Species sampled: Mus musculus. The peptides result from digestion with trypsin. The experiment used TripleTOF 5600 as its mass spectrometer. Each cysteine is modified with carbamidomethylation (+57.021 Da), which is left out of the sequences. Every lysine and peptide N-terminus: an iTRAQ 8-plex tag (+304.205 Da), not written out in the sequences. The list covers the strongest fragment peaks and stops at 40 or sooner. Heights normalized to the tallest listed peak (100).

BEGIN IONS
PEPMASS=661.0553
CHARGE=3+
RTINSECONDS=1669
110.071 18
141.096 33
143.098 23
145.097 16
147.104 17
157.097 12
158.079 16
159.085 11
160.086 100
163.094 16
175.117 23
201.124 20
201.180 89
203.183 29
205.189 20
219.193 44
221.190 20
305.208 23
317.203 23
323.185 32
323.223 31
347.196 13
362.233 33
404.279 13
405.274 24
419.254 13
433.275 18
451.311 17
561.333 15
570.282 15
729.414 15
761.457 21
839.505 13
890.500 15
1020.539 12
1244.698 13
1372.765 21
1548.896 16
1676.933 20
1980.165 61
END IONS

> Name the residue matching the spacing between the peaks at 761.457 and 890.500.
Observed difference: 129.043. Matching residue: glutamate (E). Residue mass: 129.043.

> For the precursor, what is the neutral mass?
It is 1980.144 Da, since (m/z − 1.00728) × 3 gives that value.

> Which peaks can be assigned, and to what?
y(1) 175.117; y(5) 561.333; y(7) 761.457; y(8) 890.500; y(11) 1548.896; b(1) 362.233; b(2) 433.275; b(11)-NH3 1676.933; a(2) 405.274

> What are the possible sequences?
GAPKEESIVSSLR 0.99

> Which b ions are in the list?
b1 and b2.

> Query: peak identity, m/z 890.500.
It is y(8) at m/z 890.500: the last 8 residues (ESIVSSLR), charge 1+.